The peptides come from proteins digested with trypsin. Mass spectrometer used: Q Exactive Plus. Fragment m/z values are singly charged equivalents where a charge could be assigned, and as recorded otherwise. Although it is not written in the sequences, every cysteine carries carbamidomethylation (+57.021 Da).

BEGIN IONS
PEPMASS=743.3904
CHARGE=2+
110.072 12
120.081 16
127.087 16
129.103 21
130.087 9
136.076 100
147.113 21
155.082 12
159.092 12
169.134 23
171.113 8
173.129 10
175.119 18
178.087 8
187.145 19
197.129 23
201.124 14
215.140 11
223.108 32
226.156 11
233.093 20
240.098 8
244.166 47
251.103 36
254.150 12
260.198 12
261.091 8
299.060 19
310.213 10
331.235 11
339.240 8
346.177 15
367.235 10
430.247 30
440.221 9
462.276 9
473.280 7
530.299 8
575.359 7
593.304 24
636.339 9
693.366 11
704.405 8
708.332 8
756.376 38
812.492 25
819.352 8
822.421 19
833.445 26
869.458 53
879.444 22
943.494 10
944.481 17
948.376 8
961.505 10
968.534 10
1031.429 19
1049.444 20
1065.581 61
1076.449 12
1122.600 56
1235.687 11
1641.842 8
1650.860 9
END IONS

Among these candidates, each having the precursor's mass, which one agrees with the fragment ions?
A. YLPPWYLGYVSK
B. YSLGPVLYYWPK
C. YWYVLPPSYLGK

B
How many b and y ions does each candidate match? 1 for A, 11 for B and 2 for C.

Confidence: almost certain
Assignments:
y1	147.113
y2	244.166
y3	430.247
y4	593.304
y5	756.376
y6	869.458
y7	968.534
y8	1065.581
y9	1122.600
y10	1235.687
b2	251.103
y1-H2O	129.103
y1-NH3	130.087
y2-H2O	226.156
b2-H2O	233.093
b3-H2O	346.177
a2	223.108
int(GP-CO)	127.087
int(GP)	155.082
int(PV-CO)	169.134
int(LG)	171.113
int(SL-CO)	173.129
int(PV)	197.129
int(SL)	201.124
int(GPV)	254.150
int(PVL)	310.213
int(LGPV)	367.235
int(LYY)	440.221
int(PVLY)	473.280
int(PVLYY)	636.339
int(PVLYYW)	822.421
Y immonium	136.076
W immonium	159.092